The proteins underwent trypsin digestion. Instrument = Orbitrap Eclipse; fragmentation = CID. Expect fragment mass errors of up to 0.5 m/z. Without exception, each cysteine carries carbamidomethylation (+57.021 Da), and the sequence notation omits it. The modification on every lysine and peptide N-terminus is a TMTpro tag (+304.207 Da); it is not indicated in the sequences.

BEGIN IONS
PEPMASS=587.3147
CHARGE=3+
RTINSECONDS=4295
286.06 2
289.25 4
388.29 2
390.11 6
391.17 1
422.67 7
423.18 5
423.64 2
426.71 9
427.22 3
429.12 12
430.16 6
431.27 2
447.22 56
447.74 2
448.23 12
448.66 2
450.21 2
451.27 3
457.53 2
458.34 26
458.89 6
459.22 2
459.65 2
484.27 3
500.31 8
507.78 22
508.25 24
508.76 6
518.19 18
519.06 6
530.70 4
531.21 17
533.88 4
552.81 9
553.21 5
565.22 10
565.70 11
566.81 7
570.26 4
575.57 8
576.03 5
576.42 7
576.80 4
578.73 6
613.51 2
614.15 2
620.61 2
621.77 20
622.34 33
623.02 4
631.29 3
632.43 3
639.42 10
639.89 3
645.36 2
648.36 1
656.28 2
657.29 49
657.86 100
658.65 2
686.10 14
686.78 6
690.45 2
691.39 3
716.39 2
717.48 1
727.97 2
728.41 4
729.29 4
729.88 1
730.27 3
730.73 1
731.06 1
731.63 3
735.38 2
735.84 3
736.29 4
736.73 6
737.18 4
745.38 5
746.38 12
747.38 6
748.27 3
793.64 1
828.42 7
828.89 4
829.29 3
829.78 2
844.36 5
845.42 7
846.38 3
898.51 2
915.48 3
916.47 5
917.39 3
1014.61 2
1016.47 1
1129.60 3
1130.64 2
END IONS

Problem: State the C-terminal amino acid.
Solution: Arginine, written R.

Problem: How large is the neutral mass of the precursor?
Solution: Result 1758.922 Da; calc: (m/z − 1.00728) × 3.

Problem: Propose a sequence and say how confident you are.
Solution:
* GYGYVAVDLAGTNR | 0.99

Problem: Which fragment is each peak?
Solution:
| m/z | ion |
|---|---|
| 289.25 | y2 |
| 390.11 | y3 |
| 447.22 | y4 |
| 518.19 | y5 |
| 631.29 | y6 |
| 746.38 | y7 |
| 845.42 | y8 |
| 916.47 | y9 |
| 745.38 | b4 |
| 844.36 | b5 |
| 915.48 | b6 |
| 1014.61 | b7 |
| 507.78 | b7++ |
| 1129.60 | b8 |
| 565.70 | b8++ |
| 621.77 | b9++ |
| 657.29 | b10++ |
| 686.10 | b11++ |
| 429.12 | y4-H2O |
| 458.34 | b6++ or y9++ |
| 391.17 | y3 iso1 |
| 519.06 | y5 iso1 |
| 747.38 | y7 iso1 |
| 846.38 | y8 iso1 |
| 917.39 | y9 iso1 |
| 1130.64 | b8 iso1 |

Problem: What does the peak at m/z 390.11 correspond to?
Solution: mz=390.11; ion=y3; description=the last 3 residues (TNR), charge 1+